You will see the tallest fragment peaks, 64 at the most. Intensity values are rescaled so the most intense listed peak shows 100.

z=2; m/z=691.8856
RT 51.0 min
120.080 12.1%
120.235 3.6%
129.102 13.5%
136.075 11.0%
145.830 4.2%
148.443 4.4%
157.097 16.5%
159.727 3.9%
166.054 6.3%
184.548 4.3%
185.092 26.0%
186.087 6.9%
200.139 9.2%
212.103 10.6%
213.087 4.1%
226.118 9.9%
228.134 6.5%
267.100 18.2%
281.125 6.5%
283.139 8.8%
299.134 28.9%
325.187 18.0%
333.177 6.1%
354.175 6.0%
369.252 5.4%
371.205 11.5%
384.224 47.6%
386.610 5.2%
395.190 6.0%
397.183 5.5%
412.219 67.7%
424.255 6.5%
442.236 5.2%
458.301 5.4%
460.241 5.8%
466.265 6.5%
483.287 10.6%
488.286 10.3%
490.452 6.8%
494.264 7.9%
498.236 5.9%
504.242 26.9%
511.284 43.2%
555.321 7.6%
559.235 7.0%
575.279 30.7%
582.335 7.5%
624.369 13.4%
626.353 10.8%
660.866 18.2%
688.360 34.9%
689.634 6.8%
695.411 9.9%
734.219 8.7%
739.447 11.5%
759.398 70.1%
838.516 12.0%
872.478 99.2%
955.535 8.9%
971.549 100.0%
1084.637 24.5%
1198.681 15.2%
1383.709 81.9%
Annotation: 157.097 -> a2; 185.092 -> b2; 200.139 -> int. KA; 212.103 -> int. PN; 228.134 -> int. NI; 281.125 -> b3-H2O; 299.134 -> b3; 325.187 -> int. PNI; 333.177 -> y3; 371.205 -> int. AGNK; 384.224 -> a4; 395.190 -> b4-NH3; 412.219 -> b4; 424.255 -> int. PNIV; 494.264 -> b5-NH3; 504.242 -> y5; 511.284 -> b5; 575.279 -> y6; 624.369 -> b6; 688.360 -> y7; 695.411 -> b7; 759.398 -> y8; 872.478 -> y9; 971.549 -> y10; 1084.637 -> y11; 1198.681 -> y12
Putative peptide: SPNIVIALAGNKAD
Match probability: 0.99
Chemical formula: C60H103N17O20 | Error: +0.1 ppm | Share of listed intensity explained: 67%

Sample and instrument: The specimen is from Homo sapiens. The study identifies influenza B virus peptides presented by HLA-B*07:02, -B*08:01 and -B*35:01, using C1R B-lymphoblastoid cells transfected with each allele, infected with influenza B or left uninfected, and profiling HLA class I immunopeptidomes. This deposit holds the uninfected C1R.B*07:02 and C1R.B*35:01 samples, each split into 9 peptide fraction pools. The peptides went into the measurement without being digested by a protease. What were the spectra measured on? Q Exactive.